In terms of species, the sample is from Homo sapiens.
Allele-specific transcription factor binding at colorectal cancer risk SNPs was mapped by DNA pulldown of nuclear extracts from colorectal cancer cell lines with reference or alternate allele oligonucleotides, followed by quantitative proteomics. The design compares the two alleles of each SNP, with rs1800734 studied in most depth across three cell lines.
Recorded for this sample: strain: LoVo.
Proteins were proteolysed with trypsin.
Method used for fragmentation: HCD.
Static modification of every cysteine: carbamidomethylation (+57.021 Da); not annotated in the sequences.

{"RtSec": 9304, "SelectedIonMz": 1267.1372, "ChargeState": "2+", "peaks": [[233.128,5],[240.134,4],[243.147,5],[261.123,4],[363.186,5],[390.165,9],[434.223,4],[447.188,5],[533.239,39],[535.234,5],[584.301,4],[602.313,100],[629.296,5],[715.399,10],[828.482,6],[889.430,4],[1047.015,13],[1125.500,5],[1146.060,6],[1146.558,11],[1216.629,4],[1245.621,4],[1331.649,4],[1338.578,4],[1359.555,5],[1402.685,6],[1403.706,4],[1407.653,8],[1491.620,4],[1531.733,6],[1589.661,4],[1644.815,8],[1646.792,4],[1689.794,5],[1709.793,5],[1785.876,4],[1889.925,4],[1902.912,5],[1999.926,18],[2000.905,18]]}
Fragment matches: 363.186 -> y3, 434.223 -> y4, 602.313 -> y6, 715.399 -> y7, 828.482 -> y8, 1216.629 -> y11, 1331.649 -> y12, 1402.685 -> y13, 1531.733 -> y14, 1644.815 -> y15, 1146.060 -> y21++, 243.147 -> b2, 889.430 -> b8, 584.301 -> y6-H2O, 233.128 -> PY-CO internal, 240.134 -> PAA internal, 261.123 -> PY internal, 390.165 -> PYE internal, 447.188 -> PYEG internal, 1146.558 -> y21++ iso1
Proposed peptide: [Carbamyl]-AKPYEGSILEADCDILIPAASEK
Probability: 0.90
PTMs: carbamylation on the N-terminus | Bond coverage: 11 of 22 | Species: Homo sapiens | Observed mass: 2532.260 Da | Residues the ladder does not order: A1-K2, P3-I8, C13-I15, P18-A19, S21-K23